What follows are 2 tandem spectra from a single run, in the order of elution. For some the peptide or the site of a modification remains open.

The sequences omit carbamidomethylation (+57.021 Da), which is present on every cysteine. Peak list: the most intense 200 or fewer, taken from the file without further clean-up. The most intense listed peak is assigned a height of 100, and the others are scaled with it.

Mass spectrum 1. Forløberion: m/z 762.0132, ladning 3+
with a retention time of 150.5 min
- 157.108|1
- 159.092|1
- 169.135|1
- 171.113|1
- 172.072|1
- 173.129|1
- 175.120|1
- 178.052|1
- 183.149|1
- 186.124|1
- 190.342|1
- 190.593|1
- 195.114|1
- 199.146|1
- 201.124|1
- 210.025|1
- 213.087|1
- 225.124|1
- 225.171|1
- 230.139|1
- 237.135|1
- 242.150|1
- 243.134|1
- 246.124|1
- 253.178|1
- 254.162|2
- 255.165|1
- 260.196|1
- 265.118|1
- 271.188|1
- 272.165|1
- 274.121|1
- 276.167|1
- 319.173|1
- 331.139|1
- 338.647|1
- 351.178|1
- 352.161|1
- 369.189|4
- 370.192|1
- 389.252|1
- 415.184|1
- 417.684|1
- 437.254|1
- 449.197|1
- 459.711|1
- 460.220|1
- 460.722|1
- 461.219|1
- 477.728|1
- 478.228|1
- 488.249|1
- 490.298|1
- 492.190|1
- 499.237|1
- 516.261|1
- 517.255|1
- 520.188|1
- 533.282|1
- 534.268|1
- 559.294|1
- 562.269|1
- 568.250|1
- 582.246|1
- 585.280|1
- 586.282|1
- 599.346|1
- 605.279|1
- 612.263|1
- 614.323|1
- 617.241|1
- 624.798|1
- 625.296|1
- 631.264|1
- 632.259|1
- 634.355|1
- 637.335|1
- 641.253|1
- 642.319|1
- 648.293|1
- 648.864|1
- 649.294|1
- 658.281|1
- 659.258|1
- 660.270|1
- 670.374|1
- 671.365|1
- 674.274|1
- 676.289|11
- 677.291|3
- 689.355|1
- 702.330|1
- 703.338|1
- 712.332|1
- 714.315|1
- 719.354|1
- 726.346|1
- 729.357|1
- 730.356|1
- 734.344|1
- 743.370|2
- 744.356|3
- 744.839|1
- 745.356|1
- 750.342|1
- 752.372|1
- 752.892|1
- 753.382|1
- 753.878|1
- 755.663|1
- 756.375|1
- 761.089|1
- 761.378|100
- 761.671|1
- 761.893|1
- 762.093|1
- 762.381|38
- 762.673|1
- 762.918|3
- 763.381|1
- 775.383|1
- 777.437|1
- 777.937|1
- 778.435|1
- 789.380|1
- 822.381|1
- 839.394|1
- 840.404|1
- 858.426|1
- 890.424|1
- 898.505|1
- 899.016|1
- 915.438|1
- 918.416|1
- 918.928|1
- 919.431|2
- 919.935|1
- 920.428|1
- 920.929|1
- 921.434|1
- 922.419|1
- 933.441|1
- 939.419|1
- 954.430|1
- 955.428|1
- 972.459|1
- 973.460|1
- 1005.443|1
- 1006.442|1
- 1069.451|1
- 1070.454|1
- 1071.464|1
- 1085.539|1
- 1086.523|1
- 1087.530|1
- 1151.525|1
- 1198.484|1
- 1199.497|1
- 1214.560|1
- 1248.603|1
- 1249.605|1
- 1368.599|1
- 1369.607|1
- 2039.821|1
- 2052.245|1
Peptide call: GKGDGNISWGLEDDSDM(+15.99)TLTR as its M+1 isotope, 99%
Mods: oxidation on M17; Elemental formula: C93H147N27O38S; Explained intensity: 9%; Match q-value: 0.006
Fragment assignments: y1 = 175.120 | y2 = 276.167 | y3 = 389.252 | y4 = 490.298 | y5 = 637.335 | y5²⁺ = 319.173 | y6 = 752.372 | y7 = 839.394 | y8 = 954.430 | y9 = 1069.451 | y10 = 1198.484 | y12 = 1368.599 | b2 = 186.124 | b6²⁺ = 265.118 | b7 = 642.319 | b8 = 729.357 | b9 = 915.438 | b10 = 972.459 | b11 = 1085.539 | y1-H2O = 157.108 | y6-H2O = 734.344 | y7-NH3 = 822.381 | y8-CH4SO = 890.424 | y12-NH3²⁺ = 676.289 | b8-NH3 = 712.332 | b10-H2O²⁺ = 477.728 | b11-H2O²⁺ = 534.268 | b14-NH3²⁺ = 714.315 | a7 = 614.323 | int(SWG) = 331.139 | int(GLED) = 415.184 | immonium W = 159.092 | b10-H2O²⁺ iso1 = 478.228 | b8 iso1 = 730.356 | y6 iso1 = 753.382 | y7 iso1 = 840.404 | y8 iso1 = 955.428 | b10 iso1 = 973.460 | y9 iso1 = 1070.454 | y9 iso2 = 1071.464 | y10 iso1 = 1199.497 | y12 iso1 = 1369.607

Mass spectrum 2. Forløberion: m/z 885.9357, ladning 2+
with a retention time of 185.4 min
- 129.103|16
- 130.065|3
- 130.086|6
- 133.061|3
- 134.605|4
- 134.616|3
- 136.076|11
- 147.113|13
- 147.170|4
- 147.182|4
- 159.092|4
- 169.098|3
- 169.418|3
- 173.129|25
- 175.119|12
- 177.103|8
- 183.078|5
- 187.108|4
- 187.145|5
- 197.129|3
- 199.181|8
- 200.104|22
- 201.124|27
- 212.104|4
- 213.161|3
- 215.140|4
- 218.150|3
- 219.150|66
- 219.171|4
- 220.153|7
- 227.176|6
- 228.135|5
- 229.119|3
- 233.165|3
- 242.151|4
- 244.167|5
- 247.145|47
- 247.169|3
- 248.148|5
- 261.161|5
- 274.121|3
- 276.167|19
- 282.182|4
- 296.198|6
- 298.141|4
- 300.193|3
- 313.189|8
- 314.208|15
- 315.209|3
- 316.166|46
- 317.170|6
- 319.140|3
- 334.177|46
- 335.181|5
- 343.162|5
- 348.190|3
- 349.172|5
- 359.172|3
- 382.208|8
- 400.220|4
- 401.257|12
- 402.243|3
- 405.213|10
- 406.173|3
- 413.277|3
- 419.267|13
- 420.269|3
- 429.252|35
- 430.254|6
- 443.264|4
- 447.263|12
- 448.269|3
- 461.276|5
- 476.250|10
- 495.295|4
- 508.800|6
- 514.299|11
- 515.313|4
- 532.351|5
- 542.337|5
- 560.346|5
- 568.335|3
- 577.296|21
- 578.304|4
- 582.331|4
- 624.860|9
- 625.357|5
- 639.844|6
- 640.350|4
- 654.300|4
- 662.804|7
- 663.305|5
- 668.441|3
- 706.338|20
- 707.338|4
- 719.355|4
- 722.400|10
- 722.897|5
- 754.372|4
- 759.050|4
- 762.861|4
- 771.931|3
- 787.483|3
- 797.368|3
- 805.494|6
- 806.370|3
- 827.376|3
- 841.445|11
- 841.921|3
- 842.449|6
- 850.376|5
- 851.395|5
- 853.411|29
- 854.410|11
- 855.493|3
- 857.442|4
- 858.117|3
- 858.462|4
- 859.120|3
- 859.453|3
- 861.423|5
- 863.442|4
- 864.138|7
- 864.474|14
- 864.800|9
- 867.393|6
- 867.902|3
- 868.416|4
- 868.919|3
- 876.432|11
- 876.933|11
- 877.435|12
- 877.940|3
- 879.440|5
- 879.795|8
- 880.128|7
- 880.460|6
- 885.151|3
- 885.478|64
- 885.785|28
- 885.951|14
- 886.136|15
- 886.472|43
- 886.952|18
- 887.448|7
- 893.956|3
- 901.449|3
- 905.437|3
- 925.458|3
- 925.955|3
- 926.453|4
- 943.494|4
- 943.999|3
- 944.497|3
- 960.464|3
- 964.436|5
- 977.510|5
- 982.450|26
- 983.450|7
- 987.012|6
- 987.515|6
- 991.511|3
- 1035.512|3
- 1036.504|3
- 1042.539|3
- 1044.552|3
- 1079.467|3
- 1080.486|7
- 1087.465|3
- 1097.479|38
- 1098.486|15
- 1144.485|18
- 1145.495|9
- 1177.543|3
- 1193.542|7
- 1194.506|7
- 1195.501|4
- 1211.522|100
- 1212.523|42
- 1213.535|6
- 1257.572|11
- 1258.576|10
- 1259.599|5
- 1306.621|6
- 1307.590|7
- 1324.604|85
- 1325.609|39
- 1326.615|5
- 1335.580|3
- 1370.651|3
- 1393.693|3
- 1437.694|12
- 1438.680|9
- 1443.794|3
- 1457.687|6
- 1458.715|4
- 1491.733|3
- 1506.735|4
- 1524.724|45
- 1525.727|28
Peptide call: AQLSLLGSEMDYVTDK as its M+1 isotope, 60%
Fragment assignments: y1 = 147.113 | y9 = 1087.465 | y10 = 1144.485 | y11 = 1257.572 | y12 = 1370.651 | y13 = 1457.687 | b2 = 200.104 | b3 = 313.189 | b4 = 400.220 | y1-H2O = 129.103 | y1-NH3 = 130.086 | b2-NH3 = 183.078 | b4-H2O = 382.208 | b5-H2O = 495.295 | prec-H2O²⁺ = 876.432 | immonium Y = 136.076 | prec-H2O²⁺ iso1 = 876.933 | prec-H2O²⁺ iso2 = 877.435 | prec-H2O²⁺ iso3 = 877.940 | y10 iso1 = 1145.495 | y11 iso1 = 1258.576

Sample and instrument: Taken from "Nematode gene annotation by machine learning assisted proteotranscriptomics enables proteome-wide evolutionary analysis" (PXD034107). Sample species: Caenorhabditis elegans. Proteotranscriptomics study combining RNA sequencing with mass spectrometry proteomics and machine learning quality control to improve gene annotations across many nematode species. Protein extracts from each species were separated by SDS-PAGE and each lane was cut into eight gel slices, which were measured separately. The sample was digested using trypsin. Fragmentation: HCD; instrument: Q Exactive.